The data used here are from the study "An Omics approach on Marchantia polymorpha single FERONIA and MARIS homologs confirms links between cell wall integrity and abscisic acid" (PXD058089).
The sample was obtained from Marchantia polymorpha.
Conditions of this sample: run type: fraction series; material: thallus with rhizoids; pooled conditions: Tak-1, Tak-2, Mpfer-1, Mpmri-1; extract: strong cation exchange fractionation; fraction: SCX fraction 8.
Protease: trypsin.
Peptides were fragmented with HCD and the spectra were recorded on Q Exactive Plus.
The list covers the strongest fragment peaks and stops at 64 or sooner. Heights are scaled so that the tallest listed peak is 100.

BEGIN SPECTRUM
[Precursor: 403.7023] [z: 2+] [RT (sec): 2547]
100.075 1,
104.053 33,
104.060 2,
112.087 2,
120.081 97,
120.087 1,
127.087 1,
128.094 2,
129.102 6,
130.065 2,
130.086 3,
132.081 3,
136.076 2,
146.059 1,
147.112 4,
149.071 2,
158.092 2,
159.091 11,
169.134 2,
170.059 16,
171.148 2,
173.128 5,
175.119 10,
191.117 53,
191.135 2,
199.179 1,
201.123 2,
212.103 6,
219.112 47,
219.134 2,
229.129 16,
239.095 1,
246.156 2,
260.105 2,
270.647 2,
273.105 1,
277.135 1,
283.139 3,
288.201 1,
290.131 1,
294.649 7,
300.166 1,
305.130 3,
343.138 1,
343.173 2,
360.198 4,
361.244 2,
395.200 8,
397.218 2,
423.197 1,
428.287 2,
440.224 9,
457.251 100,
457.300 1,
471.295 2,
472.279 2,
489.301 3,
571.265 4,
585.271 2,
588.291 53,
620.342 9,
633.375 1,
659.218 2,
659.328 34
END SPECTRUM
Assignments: 175.12 y1 +R, 246.16 y2 +A, 360.20 y3 +N, 457.25 y4 +P, 229.13 y4 2+, 588.29 y5 +M, 294.65 y5 2+, 659.33 y6 +A, 219.11 b2 +FA, 158.09 y1-NH3, 343.17 y3-NH3, 440.22 y4-NH3, 571.27 y5-NH3, 191.12 a2, 212.10 internal PN, 283.14 internal PNA, 104.05 imm(M), 112.09 imm(R-NH3), 120.08 imm(F)
Best candidate: FAMPNAR
Match confidence: 99%
Elemental formula: C35H55N11O9S; Theoretical neutral mass: 805.3905 Da; Mass error: -0.6 ppm; Intensity explained: 79%; Cleavages seen: 6 of 6; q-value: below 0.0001